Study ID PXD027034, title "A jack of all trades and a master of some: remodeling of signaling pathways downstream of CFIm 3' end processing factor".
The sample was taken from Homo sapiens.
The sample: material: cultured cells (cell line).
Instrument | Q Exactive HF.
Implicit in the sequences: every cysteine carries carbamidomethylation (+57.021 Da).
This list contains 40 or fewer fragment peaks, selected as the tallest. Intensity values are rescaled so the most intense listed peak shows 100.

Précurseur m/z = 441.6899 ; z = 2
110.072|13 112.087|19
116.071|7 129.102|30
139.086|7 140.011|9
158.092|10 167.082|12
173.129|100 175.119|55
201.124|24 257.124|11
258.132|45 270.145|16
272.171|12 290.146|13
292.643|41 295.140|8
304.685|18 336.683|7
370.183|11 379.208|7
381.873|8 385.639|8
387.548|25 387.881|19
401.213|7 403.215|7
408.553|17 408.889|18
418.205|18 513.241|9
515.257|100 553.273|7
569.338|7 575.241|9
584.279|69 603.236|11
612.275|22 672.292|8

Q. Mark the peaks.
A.
- 112.09: imm R-NH3
- 158.09: y1-NH3
- 173.13: a2
- 175.12: y1
- 201.12: b2
- 258.13: y4(2+)
- 270.15: b3-H3PO4
- 290.15: y2
- 292.64: y5-H3PO4(2+)
- 418.21: y3
- 515.26: y4
- 584.28: y5-H3PO4

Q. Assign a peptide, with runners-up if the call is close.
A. SLS[+79.9663]PQDR
Posterior probability: 99%